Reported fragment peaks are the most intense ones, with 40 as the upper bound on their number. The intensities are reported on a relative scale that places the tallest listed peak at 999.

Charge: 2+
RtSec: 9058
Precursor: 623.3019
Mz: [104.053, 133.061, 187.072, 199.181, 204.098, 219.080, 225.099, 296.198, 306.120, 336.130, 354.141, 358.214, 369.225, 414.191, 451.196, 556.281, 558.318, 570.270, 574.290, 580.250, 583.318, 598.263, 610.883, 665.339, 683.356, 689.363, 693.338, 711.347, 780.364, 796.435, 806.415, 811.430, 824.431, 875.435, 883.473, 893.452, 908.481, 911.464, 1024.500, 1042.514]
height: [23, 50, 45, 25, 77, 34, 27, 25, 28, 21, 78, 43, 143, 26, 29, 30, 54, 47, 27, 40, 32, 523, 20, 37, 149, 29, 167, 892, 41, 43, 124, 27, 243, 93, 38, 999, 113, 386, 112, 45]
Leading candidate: HSEPFLLSMAN
How sure: near certain, 99%
Other contenders: none in contention
Modified residues: none
Chemical formula: C55H84N14O17S
Precursor error: +2.6 ppm
Bond coverage: 9 of 10
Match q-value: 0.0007
From protein: peptidylprolyl isomerase (BN1205_043590, B9Q019)
Residues: 275-285
Protein's organism: Toxoplasma gondii
Peptide ends: one end was not made by the enzyme
Order not fixed by the main ion series: H1-S2
Labelled peaks:
* 133.06 = y1
* 204.10 = y2
* 225.10 = b2
* 354.14 = b3
* 451.20 = b4
* 598.26 = b5
* 711.35 = b6
* 824.43 = b7
* 911.46 = b8
* 1042.51 = b9
* 187.07 = y2-NH3
* 875.44 = y8-NH3
* 336.13 = b3-H2O
* 580.25 = b5-H2O
* 693.34 = b6-H2O
* 806.42 = b7-H2O
* 893.45 = b8-H2O
* 1024.50 = b9-H2O
* 570.27 = a5
* 683.36 = a6
* 796.44 = a7
* 883.47 = a8
* 219.08 = int. SM
* 358.21 = int. PFL
* 104.05 = immonium M

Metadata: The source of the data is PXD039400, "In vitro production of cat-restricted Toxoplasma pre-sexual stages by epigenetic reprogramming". Species listed for the study: Homo sapiens and Toxoplasma gondii RH. The sample: strain: RH AP2XII-1 mAID / AP2XI-2 mAID; material: infected human foreskin fibroblast cells; genotype: AP2XII-1 and AP2XI-2 conditional double knockdown (auxin-inducible degron); treatment: indole-3-acetic acid (AP2 depletion); time: 48 h; medium: DMEM with 10% fetal bovine serum. Protein cleavage by trypsin. Instrument | Q Exactive HF.